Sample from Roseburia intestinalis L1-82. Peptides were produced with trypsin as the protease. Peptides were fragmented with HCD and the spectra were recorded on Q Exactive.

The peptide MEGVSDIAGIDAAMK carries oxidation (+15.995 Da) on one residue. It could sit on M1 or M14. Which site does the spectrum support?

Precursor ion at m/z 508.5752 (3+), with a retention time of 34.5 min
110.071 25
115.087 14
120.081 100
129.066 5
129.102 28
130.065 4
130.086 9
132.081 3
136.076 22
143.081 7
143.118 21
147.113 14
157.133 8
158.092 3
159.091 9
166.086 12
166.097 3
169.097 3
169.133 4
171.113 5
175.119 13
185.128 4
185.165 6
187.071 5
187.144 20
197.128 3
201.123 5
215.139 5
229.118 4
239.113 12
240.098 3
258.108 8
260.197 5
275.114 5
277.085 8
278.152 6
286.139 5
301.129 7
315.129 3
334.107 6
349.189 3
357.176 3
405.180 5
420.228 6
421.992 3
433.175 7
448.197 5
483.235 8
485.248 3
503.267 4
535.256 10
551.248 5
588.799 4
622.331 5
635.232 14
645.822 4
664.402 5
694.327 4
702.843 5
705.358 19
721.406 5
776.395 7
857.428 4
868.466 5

Answer: M1 (M[Oxidation]EGVSDIAGIDAAMK). Placement on M1 fits y(5) at 535.256, b(6) at 635.232 and y(7) at 705.358; placement on M14 does not.

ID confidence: confident
Marked peaks: {"y(1)": 147.113, "y(2)": 278.152, "y(3)": 349.189, "y(4)": 420.228, "y(5)": 535.256, "y(7)": 705.358, "y(8)": 776.395, "b(2)": 277.085, "b(3)": 334.107, "b(4)": 433.175, "b(6)": 635.232, "y(1)-H2O": 129.102, "y(1)-NH3": 130.086, "a(4)": 405.180}